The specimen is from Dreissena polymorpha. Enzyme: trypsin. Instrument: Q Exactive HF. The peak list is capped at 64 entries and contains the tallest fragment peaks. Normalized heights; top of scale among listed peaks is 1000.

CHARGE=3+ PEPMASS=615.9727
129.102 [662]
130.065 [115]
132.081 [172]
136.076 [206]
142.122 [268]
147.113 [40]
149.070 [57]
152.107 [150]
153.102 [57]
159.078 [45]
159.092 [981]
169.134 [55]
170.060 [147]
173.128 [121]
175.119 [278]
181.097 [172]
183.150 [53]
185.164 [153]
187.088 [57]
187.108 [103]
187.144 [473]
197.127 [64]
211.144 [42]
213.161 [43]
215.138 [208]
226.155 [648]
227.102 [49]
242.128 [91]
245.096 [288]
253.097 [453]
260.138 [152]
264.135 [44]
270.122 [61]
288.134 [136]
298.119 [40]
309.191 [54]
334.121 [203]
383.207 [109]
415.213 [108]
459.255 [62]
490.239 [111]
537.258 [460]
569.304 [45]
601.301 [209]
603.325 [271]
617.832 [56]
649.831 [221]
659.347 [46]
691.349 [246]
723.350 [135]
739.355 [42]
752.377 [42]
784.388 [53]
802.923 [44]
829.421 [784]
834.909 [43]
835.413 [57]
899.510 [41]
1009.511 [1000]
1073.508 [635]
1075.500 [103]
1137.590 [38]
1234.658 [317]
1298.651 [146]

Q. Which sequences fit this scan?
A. {"LTWM(ox)PKPM(ox)PELWER": 0.99}

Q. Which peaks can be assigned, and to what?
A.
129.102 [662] ?
130.065 [115] ?
132.081 [172] ?
136.076 [206] ?
142.122 [268] ?
147.113 [40] ?
149.070 [57] ?
152.107 [150] ?
153.102 [57] ?
159.078 [45] ?
159.092 [981] immonium W
169.134 [55] ?
170.060 [147] ?
173.128 [121] ?
175.119 [278] y1
181.097 [172] ?
183.150 [53] ?
185.164 [153] ?
187.088 [57] ?
187.108 [103] ?
187.144 [473] a2
197.127 [64] b2-H2O
211.144 [42] ?
213.161 [43] ?
215.138 [208] b2
226.155 [648] internal-PK
227.102 [49] internal-PE
242.128 [91] ?
245.096 [288] internal-M(ox)P
253.097 [453] ?
260.138 [152] internal-TW-CO
264.135 [44] ?
270.122 [61] internal-TW-H2O
288.134 [136] internal-TW
298.119 [40] ?
309.191 [54] ?
334.121 [203] internal-WM(ox)
383.207 [109] b3-H2O
415.213 [108] y6(2+)
459.255 [62] ?
490.239 [111] y3
537.258 [460] y8(2+)
569.304 [45] y9-CH4SO(2+)
601.301 [209] y9(2+)
603.325 [271] y4
617.832 [56] y10-CH4SO(2+)
649.831 [221] y10(2+)
659.347 [46] ?
691.349 [246] y11-CH4SO(2+)
723.350 [135] y11(2+)
739.355 [42] ?
752.377 [42] ?
784.388 [53] ?
802.923 [44] ?
829.421 [784] y6
834.909 [43] ?
835.413 [57] ?
899.510 [41] ?
1009.511 [1000] y8-CH4SO
1073.508 [635] y8
1075.500 [103] ?
1137.590 [38] ?
1234.658 [317] y10-CH4SO
1298.651 [146] y10